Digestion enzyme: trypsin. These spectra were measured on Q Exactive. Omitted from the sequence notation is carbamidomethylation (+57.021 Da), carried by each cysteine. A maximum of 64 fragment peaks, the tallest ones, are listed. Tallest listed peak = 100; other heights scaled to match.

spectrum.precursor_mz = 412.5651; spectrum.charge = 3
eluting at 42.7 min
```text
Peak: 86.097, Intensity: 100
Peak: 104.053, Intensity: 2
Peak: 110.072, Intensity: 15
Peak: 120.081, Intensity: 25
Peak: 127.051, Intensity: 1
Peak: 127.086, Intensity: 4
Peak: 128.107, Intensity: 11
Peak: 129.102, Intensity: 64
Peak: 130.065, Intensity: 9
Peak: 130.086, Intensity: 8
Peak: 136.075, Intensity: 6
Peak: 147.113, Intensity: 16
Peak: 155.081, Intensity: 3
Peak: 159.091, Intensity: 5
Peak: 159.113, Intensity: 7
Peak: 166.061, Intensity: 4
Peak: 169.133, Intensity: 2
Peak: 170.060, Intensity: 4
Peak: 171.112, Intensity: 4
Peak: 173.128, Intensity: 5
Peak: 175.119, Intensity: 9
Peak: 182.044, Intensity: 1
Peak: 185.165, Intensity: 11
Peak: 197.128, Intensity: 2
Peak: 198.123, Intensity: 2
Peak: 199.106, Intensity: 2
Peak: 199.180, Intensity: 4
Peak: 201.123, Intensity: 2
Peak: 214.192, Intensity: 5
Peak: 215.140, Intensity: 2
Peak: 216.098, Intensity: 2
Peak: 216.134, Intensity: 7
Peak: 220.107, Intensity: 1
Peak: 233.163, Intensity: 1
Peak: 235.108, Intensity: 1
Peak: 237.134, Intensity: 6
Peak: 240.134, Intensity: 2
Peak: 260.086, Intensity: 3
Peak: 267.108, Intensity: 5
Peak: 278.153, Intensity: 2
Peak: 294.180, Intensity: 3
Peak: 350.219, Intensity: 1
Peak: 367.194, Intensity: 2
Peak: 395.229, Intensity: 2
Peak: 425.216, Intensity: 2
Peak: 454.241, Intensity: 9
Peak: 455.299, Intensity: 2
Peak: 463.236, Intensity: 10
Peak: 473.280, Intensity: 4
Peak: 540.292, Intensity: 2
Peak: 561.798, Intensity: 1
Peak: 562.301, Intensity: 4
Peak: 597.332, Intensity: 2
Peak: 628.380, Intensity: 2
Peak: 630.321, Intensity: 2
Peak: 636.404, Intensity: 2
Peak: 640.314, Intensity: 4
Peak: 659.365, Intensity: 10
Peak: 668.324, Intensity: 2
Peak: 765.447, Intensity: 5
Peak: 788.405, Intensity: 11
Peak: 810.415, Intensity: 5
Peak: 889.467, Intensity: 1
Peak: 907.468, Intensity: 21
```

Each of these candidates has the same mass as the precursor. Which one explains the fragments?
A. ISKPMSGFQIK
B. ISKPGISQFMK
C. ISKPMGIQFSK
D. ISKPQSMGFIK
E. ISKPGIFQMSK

It's B: ISKPGISQFMK. Series b and y, matched ions: 6 for A, 9 for B, 6 for C, 6 for D and 7 for E.

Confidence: secure, 99%
Interpreted peaks:
86.097,immonium L/I
129.102,y1-H2O
120.081,immonium F
907.468,y8
147.113,y1
454.241,y8(2+)
130.086,y1-NH3
216.134,SK internal
173.128,a2
810.415,y7
171.112,GI internal
640.314,y5
127.086,PG-CO internal
155.081,PG internal
216.098,SQ internal
278.153,y2
104.053,immonium M
630.321,PGISQF internal
198.123,SK-H2O internal
425.216,y3
201.123,b2
889.467,y8-H2O
561.798,y10(2+)